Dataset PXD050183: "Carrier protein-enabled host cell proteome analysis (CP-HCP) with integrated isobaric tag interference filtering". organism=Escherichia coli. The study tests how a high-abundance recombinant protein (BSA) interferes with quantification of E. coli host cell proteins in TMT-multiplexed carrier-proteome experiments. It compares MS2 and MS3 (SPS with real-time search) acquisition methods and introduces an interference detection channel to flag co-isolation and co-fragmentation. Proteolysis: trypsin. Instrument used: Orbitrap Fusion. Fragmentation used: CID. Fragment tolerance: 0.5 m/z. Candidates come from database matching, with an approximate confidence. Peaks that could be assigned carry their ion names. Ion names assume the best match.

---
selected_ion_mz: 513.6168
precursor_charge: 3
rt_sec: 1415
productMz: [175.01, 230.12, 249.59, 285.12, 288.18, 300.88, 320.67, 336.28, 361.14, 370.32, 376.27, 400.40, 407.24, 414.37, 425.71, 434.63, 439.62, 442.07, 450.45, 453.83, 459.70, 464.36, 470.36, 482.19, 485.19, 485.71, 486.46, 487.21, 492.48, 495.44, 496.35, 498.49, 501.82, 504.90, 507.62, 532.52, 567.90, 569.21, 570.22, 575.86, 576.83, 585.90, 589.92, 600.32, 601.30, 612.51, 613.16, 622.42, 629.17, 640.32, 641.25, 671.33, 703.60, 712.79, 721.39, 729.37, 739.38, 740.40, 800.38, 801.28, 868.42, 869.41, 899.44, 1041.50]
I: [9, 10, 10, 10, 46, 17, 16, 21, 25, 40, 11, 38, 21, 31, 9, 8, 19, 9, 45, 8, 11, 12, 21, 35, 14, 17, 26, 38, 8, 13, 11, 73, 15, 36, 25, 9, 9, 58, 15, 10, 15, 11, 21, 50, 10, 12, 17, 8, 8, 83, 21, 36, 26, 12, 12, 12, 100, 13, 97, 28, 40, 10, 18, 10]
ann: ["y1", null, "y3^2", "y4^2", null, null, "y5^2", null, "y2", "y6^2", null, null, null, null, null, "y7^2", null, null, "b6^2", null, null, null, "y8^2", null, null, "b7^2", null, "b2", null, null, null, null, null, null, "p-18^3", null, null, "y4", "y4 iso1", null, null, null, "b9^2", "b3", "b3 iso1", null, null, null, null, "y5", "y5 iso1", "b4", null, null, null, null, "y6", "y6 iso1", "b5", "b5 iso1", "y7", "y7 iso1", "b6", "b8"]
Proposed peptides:
* [+229.1629]-EQLAEVAAHWR (prob. 99%)
Elemental formula: C66[13C]4H108N19[15N]O19 | Error: +5.3 ppm | Explained intensity: 57% | Bonds covered: 9 of 10 | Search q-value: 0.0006 | Species: Escherichia coli | Observed mass: 1537.829 Da | Order not shown by the fragments: E1-Q2